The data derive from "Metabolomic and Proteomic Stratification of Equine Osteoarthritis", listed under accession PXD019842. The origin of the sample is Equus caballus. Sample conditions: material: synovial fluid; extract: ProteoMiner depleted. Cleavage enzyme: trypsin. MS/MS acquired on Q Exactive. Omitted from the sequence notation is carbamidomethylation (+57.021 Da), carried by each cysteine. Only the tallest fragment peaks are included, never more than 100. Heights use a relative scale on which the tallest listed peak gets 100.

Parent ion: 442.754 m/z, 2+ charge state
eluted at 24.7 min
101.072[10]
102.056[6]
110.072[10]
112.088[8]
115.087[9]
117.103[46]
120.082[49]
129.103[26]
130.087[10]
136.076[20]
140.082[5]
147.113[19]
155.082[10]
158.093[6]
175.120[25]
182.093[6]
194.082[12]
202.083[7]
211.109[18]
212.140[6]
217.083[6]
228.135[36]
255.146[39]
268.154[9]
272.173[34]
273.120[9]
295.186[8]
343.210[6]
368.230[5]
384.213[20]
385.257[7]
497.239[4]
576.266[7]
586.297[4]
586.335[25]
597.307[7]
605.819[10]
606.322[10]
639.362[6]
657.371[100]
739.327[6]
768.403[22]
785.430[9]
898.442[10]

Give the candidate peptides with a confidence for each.
VQASNLPR [0.99]

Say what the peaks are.
657.371 [y6], 255.146 [y2-NH3], 228.135 [b2], 272.173 [y2], 175.120 [y1], 586.335 [y5], 768.403 [y7-NH3], 384.213 [y7-H2O(2+)], 211.109 [b2-NH3], 101.072 [Imm-Q], 785.430 [y7], 273.120 [int(ASN)], 112.088 [Imm-R-NH3], 202.083 [int(SN)], 385.257 [y3], 158.093 [y1-NH3], 639.362 [y6-H2O], 368.230 [y3-NH3]

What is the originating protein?
Guanylate binding protein family member 6 (GBP6, A0A3Q2LTG3), residues 214 to 221; it is shared, with other genes numbering 1.

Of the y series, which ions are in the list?
y1, y2, y3, y5, y6 and y7.

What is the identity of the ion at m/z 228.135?
m/z: 228.135 | Ion: b2 | Description: the first 2 residues (VQ), charge 1+